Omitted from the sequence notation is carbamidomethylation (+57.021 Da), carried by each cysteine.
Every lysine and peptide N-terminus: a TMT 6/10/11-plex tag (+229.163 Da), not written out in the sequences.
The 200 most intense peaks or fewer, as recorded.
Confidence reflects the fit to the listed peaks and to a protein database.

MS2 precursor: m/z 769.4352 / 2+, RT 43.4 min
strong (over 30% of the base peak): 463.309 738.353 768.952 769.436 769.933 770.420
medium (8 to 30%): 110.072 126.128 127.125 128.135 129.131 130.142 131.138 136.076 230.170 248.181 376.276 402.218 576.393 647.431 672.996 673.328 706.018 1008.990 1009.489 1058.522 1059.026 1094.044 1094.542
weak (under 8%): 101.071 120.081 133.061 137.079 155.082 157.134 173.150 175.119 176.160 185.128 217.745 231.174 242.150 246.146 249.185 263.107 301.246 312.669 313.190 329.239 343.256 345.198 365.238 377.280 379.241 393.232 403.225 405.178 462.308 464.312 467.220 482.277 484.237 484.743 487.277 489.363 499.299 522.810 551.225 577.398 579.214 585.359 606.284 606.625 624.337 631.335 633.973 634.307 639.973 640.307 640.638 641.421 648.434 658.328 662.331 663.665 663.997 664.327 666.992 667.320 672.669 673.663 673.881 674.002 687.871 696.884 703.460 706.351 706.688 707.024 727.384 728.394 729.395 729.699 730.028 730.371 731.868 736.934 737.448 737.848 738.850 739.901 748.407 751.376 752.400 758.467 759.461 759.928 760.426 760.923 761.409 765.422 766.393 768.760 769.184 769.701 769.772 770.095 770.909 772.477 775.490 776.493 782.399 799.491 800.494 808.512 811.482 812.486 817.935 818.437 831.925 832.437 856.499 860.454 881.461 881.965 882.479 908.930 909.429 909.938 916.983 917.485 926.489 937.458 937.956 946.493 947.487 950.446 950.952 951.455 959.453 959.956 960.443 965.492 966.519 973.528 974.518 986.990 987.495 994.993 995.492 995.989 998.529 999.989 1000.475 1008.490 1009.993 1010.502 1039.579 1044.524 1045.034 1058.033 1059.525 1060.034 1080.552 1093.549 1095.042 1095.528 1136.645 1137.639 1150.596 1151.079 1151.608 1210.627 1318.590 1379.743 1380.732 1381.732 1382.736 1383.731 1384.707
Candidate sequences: unassigned

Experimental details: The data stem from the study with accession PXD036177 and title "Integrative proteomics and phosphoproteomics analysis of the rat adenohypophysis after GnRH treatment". Sample species: Rattus norvegicus. The sample: material: adenohypophysis; multiplexed conditions: negative control and GnRH (gonadorelin) treated. The protease used was trypsin. Recorded with HCD fragmentation (instrument: Q Exactive HF).